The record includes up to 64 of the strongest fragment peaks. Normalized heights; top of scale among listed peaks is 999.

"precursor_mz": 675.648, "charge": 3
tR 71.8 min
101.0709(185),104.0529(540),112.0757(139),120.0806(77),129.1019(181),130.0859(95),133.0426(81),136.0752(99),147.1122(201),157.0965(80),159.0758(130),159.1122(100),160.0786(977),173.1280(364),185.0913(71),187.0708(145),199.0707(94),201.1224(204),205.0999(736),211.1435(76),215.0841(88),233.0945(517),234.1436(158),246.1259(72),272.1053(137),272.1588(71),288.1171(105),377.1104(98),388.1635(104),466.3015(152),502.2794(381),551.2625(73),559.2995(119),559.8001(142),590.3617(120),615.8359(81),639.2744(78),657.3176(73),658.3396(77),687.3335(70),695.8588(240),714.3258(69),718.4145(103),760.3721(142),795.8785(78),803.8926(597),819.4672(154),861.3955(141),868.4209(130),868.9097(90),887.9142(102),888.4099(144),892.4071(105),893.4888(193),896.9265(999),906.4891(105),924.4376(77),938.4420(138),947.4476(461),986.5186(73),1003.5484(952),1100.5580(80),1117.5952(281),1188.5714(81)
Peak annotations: 147.1122 y1, 234.1436 y2, 590.3617 y5, 718.4145 y6, 819.4672 y7, 906.4891 y8, 1003.5484 y9, 502.2794 y9++, 1117.5952 y10, 559.2995 y10++, 615.8359 y11++, 695.8588 y12++, 760.3721 y13++, 803.8926 y14++, 868.4209 y15++, 896.9265 y16++, 947.4476 y17++, 233.0945 b2, 129.1019 y1-H2O, 130.0859 y1-NH3, 986.5186 y9-NH3, 1100.5580 y10-NH3, 687.3335 y12-NH3++, 887.9142 y16-H2O++, 888.4099 y16-NH3++, 938.4420 y17-H2O++, 215.0841 b2-H2O, 272.1053 b3-H2O, 205.0999 a2, 157.0965 int. PS-CO, 159.0758 int. TG, 173.1280 int. IS-CO, 185.0913 int. PS, 187.0708 int. GE, 201.1224 int. IS, 288.1171 int. TGE, 377.1104 int. SEC[+57.0215], 388.1635 int. C[+57.0215]LN, 101.0709 imm Q, 104.0529 imm M, 133.0426 imm C(cam), 559.8001 y10++ isotope
Best candidate: MTGESEC[+57.0215]LNPSTQSRISK
Reliability: 99%
Elemental formula: C80H137N25O32S2 | Source protein: STE20-like serine/threonine-protein kinase (SLK, Q9H2G2) | Location: 1206-1223 | Species: Homo sapiens | Residues whose order the peaks leave open: S14-I16

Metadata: Taxonomy: Homo sapiens. Digestion enzyme: trypsin. Ion dissociation was performed by HCD.